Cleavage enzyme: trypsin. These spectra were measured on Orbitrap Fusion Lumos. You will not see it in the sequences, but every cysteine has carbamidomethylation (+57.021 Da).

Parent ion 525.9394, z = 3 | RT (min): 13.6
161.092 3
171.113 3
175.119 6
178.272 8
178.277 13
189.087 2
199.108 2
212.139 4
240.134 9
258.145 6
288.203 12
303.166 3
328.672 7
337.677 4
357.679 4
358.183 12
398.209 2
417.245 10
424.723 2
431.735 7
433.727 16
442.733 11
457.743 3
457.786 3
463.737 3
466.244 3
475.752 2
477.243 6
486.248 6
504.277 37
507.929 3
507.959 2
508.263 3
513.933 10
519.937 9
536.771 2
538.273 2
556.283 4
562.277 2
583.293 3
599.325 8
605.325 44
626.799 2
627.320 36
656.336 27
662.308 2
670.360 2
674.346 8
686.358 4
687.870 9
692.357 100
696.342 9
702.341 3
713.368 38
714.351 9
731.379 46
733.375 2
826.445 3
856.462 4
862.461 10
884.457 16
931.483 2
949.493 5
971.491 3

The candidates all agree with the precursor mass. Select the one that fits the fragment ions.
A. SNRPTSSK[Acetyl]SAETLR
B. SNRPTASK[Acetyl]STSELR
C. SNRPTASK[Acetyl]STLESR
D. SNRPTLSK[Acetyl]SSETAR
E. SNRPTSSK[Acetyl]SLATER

B, which is SNRPTASK[Acetyl]STSELR. Matched ions (b and y): 5 for A, 21 for B, 19 for C, 4 for D and 4 for E.

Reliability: 99%
Peak labels:
y1: 175.119
y2: 288.203
y3: 417.245
y4: 504.277
y5: 605.325
y5^2: 303.166
y6: 692.357
y7: 862.461
y7^2: 431.735
y8: 949.493
y12^2: 687.870
b3: 358.183
b5: 556.283
b6: 627.320
b7: 714.351
b7^2: 357.679
b8: 884.457
b8^2: 442.733
b9: 971.491
b9^2: 486.248
b10^2: 536.771
y6-H2O: 674.346
y6-H2O^2: 337.677
y8-H2O: 931.483
y8-H2O^2: 466.244
b5-H2O: 538.273
b7-H2O: 696.342
b8-H2O^2: 433.727
b9-H2O^2: 477.243
a6: 599.325
a7: 686.358
a8: 856.462
precursor-H2O^3: 519.937
int(ST-CO): 161.092
int(PT-CO): 171.113
int(ST): 189.087
int(PT): 199.108
int(SK[Acetyl]-H2O): 240.134
int(SK[Acetyl]): 258.145